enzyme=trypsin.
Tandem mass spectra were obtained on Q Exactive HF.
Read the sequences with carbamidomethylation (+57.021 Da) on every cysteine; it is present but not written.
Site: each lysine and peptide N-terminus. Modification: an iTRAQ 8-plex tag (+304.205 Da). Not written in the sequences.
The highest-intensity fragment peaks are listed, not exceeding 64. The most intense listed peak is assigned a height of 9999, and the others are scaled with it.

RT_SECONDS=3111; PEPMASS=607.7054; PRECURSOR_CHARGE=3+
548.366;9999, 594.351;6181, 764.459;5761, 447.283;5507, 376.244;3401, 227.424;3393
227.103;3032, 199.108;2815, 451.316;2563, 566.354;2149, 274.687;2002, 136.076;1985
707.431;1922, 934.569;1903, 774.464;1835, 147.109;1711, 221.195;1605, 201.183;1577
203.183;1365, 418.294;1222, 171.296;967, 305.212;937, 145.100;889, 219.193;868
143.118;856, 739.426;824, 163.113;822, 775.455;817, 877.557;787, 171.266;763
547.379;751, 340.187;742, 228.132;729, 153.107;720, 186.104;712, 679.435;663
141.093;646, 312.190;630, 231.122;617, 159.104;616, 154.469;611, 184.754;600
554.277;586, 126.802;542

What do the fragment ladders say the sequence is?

The precursor at m/z 607.7054, charge 3+, has a neutral mass of 1820.094 Da.

y ions, from the C-terminus, starting at water plus a proton (19.018):
y1 451.316: +432.298 = K(+304.21)
y2 548.366: +97.050 = P
y4 774.464: +226.098 = a gap (could be E + P, in either order)
End of the y ladder to MH+: 1046.64 = a gap, left open

b series (read from the N-terminus; start 1.007, a proton):
b1 376.244: +375.237 = A with the terminal +304.21
b2 447.283: +71.039 = A
b3 594.351: +147.068 = F
b4 707.431: +113.080 = L/I
b5 764.459: +57.028 = G
b6 877.557: +113.098 = L/I
b7 934.569: +57.012 = G

Across the two ladders, b 934.569 to the complement of y 774.464: 113.08 = L/I

Putting the steps together: AAFLGLGL[gap 226.098]PK. This is not a full sequence. I and L are not distinguished.

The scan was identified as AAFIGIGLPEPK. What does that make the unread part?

226.098 Da is PE, whose residues add up to 226.095.
The peptide's calculated mass is 1820.102 Da.

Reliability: firm
What each peak is: 451.32 y1 +K, 548.37 y2 +P, 274.69 y2^2+, 774.46 y4 +PE, 376.24 b1 +A, 447.28 b2 +A, 594.35 b3 +F, 707.43 b4 +I, 764.46 b5 +G, 877.56 b6 +I, 934.57 b7 +G, 566.35 a3, 679.44 a4, 199.11 int. PE-28, 227.10 int. PE, 228.13 int. GIG, 340.19 int. LPE, 305.21 tag ion